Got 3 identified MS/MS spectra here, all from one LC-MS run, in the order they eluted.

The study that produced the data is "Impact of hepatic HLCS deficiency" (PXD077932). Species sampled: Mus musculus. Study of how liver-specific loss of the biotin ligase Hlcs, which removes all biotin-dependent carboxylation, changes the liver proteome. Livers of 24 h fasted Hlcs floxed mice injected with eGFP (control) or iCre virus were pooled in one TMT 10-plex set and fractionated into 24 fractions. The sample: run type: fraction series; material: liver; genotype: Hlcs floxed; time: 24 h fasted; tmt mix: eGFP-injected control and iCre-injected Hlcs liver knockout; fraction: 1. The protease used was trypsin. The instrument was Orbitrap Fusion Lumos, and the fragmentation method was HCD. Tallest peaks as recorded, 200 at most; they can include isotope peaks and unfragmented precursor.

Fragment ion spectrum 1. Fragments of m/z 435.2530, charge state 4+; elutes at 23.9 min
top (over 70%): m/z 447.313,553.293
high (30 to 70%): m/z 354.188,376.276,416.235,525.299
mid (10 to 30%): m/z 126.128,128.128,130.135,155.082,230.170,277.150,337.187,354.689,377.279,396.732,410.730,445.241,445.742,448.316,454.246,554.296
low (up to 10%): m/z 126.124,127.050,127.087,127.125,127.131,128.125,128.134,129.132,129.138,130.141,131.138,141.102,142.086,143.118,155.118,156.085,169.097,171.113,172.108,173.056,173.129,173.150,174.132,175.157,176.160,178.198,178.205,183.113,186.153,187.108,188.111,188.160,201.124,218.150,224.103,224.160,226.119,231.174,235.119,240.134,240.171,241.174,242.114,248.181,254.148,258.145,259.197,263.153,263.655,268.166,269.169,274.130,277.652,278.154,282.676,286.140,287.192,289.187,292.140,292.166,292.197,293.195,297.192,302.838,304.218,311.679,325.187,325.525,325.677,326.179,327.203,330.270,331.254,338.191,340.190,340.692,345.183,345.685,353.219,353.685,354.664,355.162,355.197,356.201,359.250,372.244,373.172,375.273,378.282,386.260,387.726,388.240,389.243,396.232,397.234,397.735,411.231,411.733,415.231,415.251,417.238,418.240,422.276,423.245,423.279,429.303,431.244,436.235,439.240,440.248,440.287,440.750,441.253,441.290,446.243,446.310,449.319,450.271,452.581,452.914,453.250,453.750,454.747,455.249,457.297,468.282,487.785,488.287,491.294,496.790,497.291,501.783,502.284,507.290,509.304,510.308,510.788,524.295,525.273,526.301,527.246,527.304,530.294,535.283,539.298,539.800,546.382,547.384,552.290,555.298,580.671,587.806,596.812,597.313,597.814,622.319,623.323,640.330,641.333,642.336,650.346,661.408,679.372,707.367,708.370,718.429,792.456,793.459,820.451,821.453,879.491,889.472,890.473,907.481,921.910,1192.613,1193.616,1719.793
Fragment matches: 126.124 = reporter ion, 126.128 = reporter ion, 127.087 = PG-CO internal, 127.125 = reporter ion, 127.131 = reporter ion, 128.125 = reporter ion, 128.128 = reporter ion, 128.134 = reporter ion, 129.132 = reporter ion, 129.138 = reporter ion, 130.135 = reporter ion, 130.141 = reporter ion, 131.138 = reporter ion, 143.118 = GL-CO internal, 155.082 = PG internal, 156.085 = PG internal M+1, 171.113 = GL internal, 173.056 = GD internal, 173.129 = LS-CO internal, 174.132 = LS-CO internal M+1, 183.113 = LS-H2O internal, 201.124 = LS internal, 224.160 = y2++, 230.170 = intact tag, 231.174 = intact tag M+1, 235.119 = HP internal, 240.134 = GLS-H2O internal, 258.145 = GLS internal, 259.197 = a1, 268.166 = PGL internal, 269.169 = PGL internal M+1, 277.150 = b3++, 277.652 = b3++ M+1, 278.154 = b3++ M+2, 286.140 = IGD internal, 287.192 = b1, 292.140 = HPG internal, 325.677 = b4++, 326.179 = b4++ M+1, 345.183 = b5-H2O++, 345.685 = b5-H2O++ M+1, 354.188 = b5++, 354.689 = b5++ M+1, 355.197 = PGLS internal, 356.201 = PGLS internal M+1, 359.250 = y1-NH3, 373.172 = SIGD internal, 376.276 = y1, 377.279 = y1 M+1, 378.282 = y1 M+2, 388.240 = a2, 389.243 = a2 M+1, 410.730 = b6++, 411.231 = b6++ M+1, 411.733 = b6++ M+2, 416.235 = b2, 417.238 = b2 M+1, 418.240 = b2 M+2, 429.303 = y2-H2O, 445.241 = b7-H2O++, 445.742 = b7-H2O++ M+1, 446.243 = b7-H2O++ M+2, 447.313 = y2, 448.316 = y2 M+1, 449.319 = y2 M+2, 454.246 = b7++, 454.747 = b7++ M+1, 455.249 = b7++ M+2, 468.282 = PGLSI internal, 501.783 = b8-H2O++, 502.284 = b8-H2O++ M+1, 510.788 = b8++, 525.299 = a3, 526.301 = a3 M+1, 527.304 = a3 M+2, 530.294 = b9-H2O++, 535.283 = b3-H2O, 539.298 = b9++, 539.800 = b9++ M+1, 546.382 = y3, 547.384 = y3 M+1, 553.293 = b3, 554.296 = b3 M+1, 555.298 = b3 M+2, 587.806 = b10-H2O++, 596.812 = b10++, 597.313 = b10++ M+1, 597.814 = b10++ M+2, 650.346 = b4, 661.408 = y4, 679.372 = a5, 707.367 = b5, 708.370 = b5 M+1, 718.429 = y5, 792.456 = a6, 793.459 = a6 M+1, 820.451 = b6, 821.453 = b6 M+1, 879.491 = a7, 889.472 = b7-H2O, 890.473 = b7-H2O M+1, 907.481 = b7, 1192.613 = b10, 1193.616 = b10 M+1
Best candidate: [TMT6plex]-GEHPGLSIGDVAK[TMT6plex] (99%)

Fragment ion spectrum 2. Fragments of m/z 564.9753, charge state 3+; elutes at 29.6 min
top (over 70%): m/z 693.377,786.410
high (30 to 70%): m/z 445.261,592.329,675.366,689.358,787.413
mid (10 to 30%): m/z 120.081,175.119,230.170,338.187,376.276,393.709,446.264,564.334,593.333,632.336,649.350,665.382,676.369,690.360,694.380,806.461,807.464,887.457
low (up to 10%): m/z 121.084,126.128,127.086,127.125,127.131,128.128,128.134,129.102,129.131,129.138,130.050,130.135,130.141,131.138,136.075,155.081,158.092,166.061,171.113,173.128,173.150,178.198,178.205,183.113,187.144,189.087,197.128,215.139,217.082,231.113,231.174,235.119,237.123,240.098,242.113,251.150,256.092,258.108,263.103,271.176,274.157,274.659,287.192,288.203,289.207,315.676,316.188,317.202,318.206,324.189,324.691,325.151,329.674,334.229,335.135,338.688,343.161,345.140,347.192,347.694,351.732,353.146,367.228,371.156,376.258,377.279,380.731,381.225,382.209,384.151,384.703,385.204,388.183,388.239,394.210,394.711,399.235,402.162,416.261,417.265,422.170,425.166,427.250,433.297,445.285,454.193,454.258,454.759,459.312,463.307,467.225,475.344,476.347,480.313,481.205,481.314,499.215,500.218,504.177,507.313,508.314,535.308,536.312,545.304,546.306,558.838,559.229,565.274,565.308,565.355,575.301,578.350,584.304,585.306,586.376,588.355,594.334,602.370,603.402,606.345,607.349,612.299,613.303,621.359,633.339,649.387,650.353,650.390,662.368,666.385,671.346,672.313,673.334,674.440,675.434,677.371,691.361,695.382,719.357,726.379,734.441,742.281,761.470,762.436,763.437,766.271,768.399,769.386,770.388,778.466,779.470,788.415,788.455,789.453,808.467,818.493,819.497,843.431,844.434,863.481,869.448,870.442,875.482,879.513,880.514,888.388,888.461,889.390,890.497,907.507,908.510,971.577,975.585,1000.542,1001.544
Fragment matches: 120.081 = imm F, 121.084 = imm F M+1, 126.128 = reporter ion, 127.086 = PG-CO internal, 127.125 = reporter ion, 127.131 = reporter ion, 128.128 = reporter ion, 128.134 = reporter ion, 129.131 = reporter ion, 129.138 = reporter ion, 130.135 = reporter ion, 130.141 = reporter ion, 131.138 = reporter ion, 155.081 = PG internal, 158.092 = y1-NH3, 175.119 = y1, 187.144 = TI-CO internal, 189.087 = SE-CO internal, 197.128 = TI-H2O internal, 215.139 = TI internal, 217.082 = SE internal, 230.170 = intact tag, 231.174 = intact tag M+1, 240.098 = EQ-H2O internal, 242.113 = PGS internal, 258.108 = EQ internal, 271.176 = y2-NH3, 288.203 = y2, 316.188 = TIT internal, 317.202 = b1, 318.206 = b1 M+1, 343.161 = TPGS internal, 345.140 = SEQ internal, 371.156 = PGSE internal, 384.703 = y7-H2O++, 385.204 = y7-H2O++ M+1, 393.709 = y7++, 394.210 = y7++ M+1, 394.711 = y7++ M+2, 399.235 = y3-NH3, 402.162 = GSEQ internal, 416.261 = y3, 417.265 = a2, 427.250 = b2-H2O, 445.261 = b2, 446.264 = b2 M+1, 499.215 = PGSEQ internal, 500.218 = PGSEQ internal M+1, 545.304 = y4, 546.306 = y4 M+1, 575.301 = b3-NH3, 592.329 = b3, 593.333 = b3 M+1, 594.334 = b3 M+2, 612.299 = PGSEQI internal, 613.303 = PGSEQI internal M+1, 632.336 = y5, 633.339 = y5 M+1, 665.382 = a4, 666.385 = a4 M+1, 671.346 = y6-H2O, 675.366 = b4-H2O, 676.369 = b4-H2O M+1, 677.371 = b4-H2O M+2, 689.358 = y6, 690.360 = y6 M+1, 691.361 = y6 M+2, 693.377 = b4, 694.380 = b4 M+1, 695.382 = b4 M+2, 768.399 = y7-H2O, 769.386 = y7-NH3, 770.388 = y7-NH3 M+1, 778.466 = a5, 779.470 = a5 M+1, 786.410 = y7, 787.413 = y7 M+1, 788.415 = y7 M+2, 788.455 = b5-H2O, 806.461 = b5, 807.464 = b5 M+1, 808.467 = b5 M+2, 869.448 = y8-H2O, 879.513 = a6, 887.457 = y8, 888.461 = y8 M+1, 907.507 = b6, 908.510 = b6 M+1, 1000.542 = y9, 1001.544 = y9 M+1
Best candidate: [TMT6plex]-SQFTITPGSEQIR (99%)

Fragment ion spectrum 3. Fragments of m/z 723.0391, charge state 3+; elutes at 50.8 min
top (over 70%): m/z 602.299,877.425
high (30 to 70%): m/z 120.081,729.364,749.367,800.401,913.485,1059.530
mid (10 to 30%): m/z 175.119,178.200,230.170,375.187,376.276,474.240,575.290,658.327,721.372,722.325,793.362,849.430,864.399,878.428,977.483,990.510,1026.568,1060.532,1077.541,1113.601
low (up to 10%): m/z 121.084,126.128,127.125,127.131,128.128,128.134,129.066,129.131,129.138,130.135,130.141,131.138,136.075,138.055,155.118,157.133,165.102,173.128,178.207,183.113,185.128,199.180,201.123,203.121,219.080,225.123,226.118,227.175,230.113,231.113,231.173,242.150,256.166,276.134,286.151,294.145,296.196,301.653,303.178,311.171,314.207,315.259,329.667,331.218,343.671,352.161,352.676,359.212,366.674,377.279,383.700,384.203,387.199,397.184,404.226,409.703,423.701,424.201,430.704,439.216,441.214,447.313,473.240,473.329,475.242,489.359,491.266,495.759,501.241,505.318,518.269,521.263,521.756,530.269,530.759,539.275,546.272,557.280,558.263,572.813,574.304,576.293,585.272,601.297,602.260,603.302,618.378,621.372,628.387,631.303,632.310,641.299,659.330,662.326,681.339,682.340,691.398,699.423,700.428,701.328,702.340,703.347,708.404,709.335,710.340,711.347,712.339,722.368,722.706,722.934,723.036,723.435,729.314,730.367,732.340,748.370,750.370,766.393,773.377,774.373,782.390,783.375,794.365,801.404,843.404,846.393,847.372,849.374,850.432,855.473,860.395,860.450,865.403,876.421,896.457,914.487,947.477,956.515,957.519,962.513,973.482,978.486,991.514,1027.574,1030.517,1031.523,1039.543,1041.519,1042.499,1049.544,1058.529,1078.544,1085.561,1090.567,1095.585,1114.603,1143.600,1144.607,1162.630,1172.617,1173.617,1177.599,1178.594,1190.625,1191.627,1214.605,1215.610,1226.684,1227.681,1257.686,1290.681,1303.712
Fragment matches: 120.081 = imm F, 121.084 = imm F M+1, 126.128 = reporter ion, 127.125 = reporter ion, 127.131 = reporter ion, 128.128 = reporter ion, 128.134 = reporter ion, 129.131 = reporter ion, 129.138 = reporter ion, 130.135 = reporter ion, 130.141 = reporter ion, 131.138 = reporter ion, 157.133 = LA-CO internal, 173.128 = LS-CO internal, 175.119 = y1, 183.113 = LS-H2O internal, 185.128 = LA internal, 199.180 = LL-CO internal, 201.123 = LS internal, 219.080 = AM[Oxidation] internal, 227.175 = LL internal, 230.113 = TQ internal, 230.170 = intact tag, 231.173 = intact tag M+1, 242.150 = QL internal, 256.166 = LAA internal, 276.134 = QF internal, 286.151 = y2-NH3, 296.196 = LSL-H2O internal, 303.178 = y2, 314.207 = LSL internal, 331.218 = a1, 359.212 = b1, 387.199 = y3-NH3, 397.184 = y7++, 404.226 = y3, 423.701 = y8-H2O++, 424.201 = y8-H2O++ M+1, 474.240 = b2, 475.242 = b2 M+1, 501.241 = y4-NH3, 518.269 = y4, 557.280 = y5-H2O, 558.263 = y5-NH3, 574.304 = a3, 575.290 = y5, 576.293 = y5 M+1, 585.272 = b3-NH3, 602.299 = b3, 603.302 = b3 M+1, 658.327 = y6-CH4SO, 659.330 = y6-CH4SO M+1, 721.372 = a4, 723.036 = prec+++, 729.364 = y7-CH4SO, 730.367 = y7-CH4SO M+1, 732.340 = b4-NH3, 749.367 = b4, 750.370 = b4 M+1, 793.362 = y7, 794.365 = y7 M+1, 800.401 = y8-CH4SO, 801.404 = y8-CH4SO M+1, 846.393 = y8-H2O, 847.372 = y8-NH3, 849.430 = a5, 850.432 = a5 M+1, 860.395 = b5-NH3, 864.399 = y8, 865.403 = y8 M+1, 877.425 = b5, 878.428 = b5 M+1, 913.485 = y9-CH4SO, 914.487 = y9-CH4SO M+1, 962.513 = a6, 973.482 = b6-NH3, 977.483 = y9, 978.486 = y9 M+1, 990.510 = b6, 991.514 = b6 M+1, 1026.568 = y10-CH4SO, 1027.574 = y10-CH4SO M+1, 1049.544 = a7, 1059.530 = b7-H2O, 1060.532 = b7-H2O M+1, 1077.541 = b7, 1078.544 = b7 M+1, 1090.567 = y10, 1113.601 = y11-CH4SO, 1114.603 = y11-CH4SO M+1, 1162.630 = a8, 1172.617 = b8-H2O, 1173.617 = b8-H2O M+1, 1177.599 = y11, 1178.594 = y11 M+1, 1190.625 = b8, 1191.627 = b8 M+1, 1226.684 = y12-CH4SO, 1227.681 = y12-CH4SO M+1, 1290.681 = y12, 1303.712 = b9
Best candidate: [TMT6plex]-EDQFQLSLLAAM[Oxidation]GNTQR (99%)